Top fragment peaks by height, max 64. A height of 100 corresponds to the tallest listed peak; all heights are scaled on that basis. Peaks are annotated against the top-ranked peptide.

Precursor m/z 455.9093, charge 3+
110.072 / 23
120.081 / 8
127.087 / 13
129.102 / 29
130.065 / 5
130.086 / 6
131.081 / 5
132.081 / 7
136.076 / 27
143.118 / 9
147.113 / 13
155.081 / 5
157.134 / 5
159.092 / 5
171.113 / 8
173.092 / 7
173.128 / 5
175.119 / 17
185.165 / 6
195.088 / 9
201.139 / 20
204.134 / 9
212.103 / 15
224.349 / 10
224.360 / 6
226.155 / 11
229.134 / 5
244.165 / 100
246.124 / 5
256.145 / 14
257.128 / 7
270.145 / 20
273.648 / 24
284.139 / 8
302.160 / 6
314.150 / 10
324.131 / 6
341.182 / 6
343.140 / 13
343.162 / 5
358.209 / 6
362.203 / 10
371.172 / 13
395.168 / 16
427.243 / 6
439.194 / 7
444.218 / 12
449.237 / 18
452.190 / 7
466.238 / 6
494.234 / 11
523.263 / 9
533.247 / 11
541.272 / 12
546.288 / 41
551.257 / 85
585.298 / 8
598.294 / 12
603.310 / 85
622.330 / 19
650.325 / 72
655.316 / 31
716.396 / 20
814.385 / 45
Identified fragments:
y1 +K: 147.11
y2 +G: 204.13
y4 +GT: 362.20
y5 +S: 449.24
y6 +P: 546.29
y6^2: 273.65
y7 +G: 603.31
y7^2: 302.16
y8 +I: 716.40
b2 +HG: 195.09
b3 +E: 324.13
b4 +A: 395.17
b5 +V: 494.23
b6 +G: 551.26
b7 +V: 650.33
y1-H2O: 129.10
y1-NH3: 130.09
y4-NH3^2: 173.09
y7-H2O: 585.30
b6-H2O: 533.25
a5: 466.24
a6: 523.26
a7: 622.33
int(GP-CO): 127.09
int(AV-CO): 143.12
int(GP): 155.08
int(AV): 171.11
int(PSGT): 343.16
imm(H): 110.07
Interpretation: HGEAVGVIGPSGTGK
How sure: confident
Molecular formula: C58H96N18O20 | Bond coverage: 12 of 14 | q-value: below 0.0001 | Residues whose order the peaks leave open: H1-G2, G12-T13

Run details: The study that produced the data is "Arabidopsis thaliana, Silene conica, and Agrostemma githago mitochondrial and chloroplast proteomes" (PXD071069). Sample details: organism: Arabidopsis thaliana; strain: Col-0; material: purified chloroplasts from rosette leaves; time: about 9 weeks after sowing; medium: potting mix, short day (10 h light); extract: PreOmics iST lysis, S-trap tryptic digest. The proteins had been digested by trypsin. MS instrument: Q Exactive HF | fragmentation: HCD.